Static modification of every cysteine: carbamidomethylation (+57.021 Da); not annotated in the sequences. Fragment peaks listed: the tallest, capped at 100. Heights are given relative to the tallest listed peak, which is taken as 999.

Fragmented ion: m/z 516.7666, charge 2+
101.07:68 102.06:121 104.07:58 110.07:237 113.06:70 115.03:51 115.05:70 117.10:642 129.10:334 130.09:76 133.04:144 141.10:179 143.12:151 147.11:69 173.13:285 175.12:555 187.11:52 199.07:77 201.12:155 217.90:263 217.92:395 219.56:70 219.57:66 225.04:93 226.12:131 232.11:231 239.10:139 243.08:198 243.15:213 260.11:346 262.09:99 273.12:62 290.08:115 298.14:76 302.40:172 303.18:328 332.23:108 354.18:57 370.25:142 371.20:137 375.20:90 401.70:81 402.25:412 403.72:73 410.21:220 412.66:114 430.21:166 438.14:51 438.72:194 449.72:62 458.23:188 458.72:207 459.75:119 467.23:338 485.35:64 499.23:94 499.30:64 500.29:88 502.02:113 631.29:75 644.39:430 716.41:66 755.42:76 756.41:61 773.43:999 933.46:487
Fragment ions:
m/z 175.12: y1
m/z 303.18: y2
m/z 402.25: y3
m/z 644.39: y4
m/z 773.43: y5
m/z 933.46: y6
m/z 467.23: y6++
m/z 260.11: b2
m/z 631.29: b4
m/z 755.42: y5-H2O
m/z 756.41: y5-NH3
m/z 458.23: y6-H2O++
m/z 458.72: y6-NH3++
m/z 232.11: a2
m/z 262.09: internal CE-CO
m/z 290.08: internal CE
m/z 101.07: imm Q
m/z 102.06: imm E
m/z 133.04: imm C(cam)
Possible sequences:
#1 VCEK[GG]VQR (confidence 0.99)
Modifications: a diglycine remnant of ubiquitin on K4
Calculated monoisotopic mass: 1031.5182 Da
Intensity explained: 45%
Precursor neutral mass: 1031.519 Da

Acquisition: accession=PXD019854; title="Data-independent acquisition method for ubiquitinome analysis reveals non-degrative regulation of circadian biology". The analysed material came from Homo sapiens. The enzyme used for digestion was trypsin. Fragmentation: HCD; instrument: Q Exactive.